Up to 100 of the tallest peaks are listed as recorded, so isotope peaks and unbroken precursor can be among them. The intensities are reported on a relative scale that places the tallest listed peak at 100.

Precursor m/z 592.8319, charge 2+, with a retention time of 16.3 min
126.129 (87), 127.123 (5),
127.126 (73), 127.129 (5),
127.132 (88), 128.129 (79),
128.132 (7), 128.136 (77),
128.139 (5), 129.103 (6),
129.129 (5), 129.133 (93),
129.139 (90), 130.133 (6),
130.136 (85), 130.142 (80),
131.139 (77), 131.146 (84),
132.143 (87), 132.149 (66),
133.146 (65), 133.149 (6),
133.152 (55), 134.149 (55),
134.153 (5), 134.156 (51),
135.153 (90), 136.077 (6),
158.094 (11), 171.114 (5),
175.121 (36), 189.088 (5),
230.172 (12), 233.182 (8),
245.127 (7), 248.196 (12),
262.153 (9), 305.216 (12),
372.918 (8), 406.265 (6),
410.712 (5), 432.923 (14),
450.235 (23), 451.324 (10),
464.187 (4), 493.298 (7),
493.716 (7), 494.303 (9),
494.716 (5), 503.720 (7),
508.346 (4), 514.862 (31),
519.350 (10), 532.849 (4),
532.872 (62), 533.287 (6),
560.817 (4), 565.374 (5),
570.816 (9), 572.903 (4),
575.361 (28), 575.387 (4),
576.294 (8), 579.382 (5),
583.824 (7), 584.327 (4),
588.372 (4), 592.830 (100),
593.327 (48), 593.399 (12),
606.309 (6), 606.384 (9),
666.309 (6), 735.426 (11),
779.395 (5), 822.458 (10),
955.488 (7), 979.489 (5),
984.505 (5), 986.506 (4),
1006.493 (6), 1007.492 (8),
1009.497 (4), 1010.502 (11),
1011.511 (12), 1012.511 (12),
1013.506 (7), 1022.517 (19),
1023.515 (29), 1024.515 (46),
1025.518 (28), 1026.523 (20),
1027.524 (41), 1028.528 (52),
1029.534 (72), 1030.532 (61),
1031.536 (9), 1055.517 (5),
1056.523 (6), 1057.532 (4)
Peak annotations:
reporter ion: 126.129
reporter ion: 127.123
reporter ion: 127.126
reporter ion: 127.129
reporter ion: 127.132
reporter ion: 128.129
reporter ion: 128.132
reporter ion: 128.136
reporter ion: 128.139
reporter ion: 129.129
reporter ion: 129.133
reporter ion: 129.139
reporter ion: 130.133
reporter ion: 130.136
reporter ion: 130.142
reporter ion: 131.139
reporter ion: 131.146
reporter ion: 132.143
reporter ion: 132.149
reporter ion: 133.146
reporter ion: 133.149
reporter ion: 133.152
reporter ion: 134.149
reporter ion: 134.153
reporter ion: 134.156
reporter ion: 135.153
y1-NH3: 158.094
y1: 175.121
y2-NH3: 245.127
y2: 262.153
intact tag: 305.216
b1: 406.265
y4: 450.235
b2: 519.350
precursor-H2O^2: 583.824
precursor-H2O^2 iso1: 584.327
b3-H2O: 588.372
precursor^2: 592.830
precursor^2 iso1: 593.327
b3: 606.384
y6: 666.309
b4: 735.426
y7: 779.395
b5: 822.458
Best candidate: [TMTpro]-TISESTSR
How sure: 0.99
Also possible: none close
Modified residues: a TMTpro tag on the N-terminus | Elemental formula: C42[13C]7H86N12[15N]2O19 | Calculated mass: 1183.6369 Da | Mass error: +10.4 ppm | Intensity explained: 69% | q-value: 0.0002 | Taxon: Mus musculus | Neutral mass: 1183.649 Da | Stretches of unproven order: none

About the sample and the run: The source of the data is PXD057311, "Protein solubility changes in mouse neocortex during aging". organism=Mus musculus. Recorded for this sample: run type: fraction series; material: neocortex; fraction: basic pH fraction 42. Cleavage enzyme: trypsin. For these measurements the instrument was Orbitrap Exploris 480 and fragmentation was done by HCD.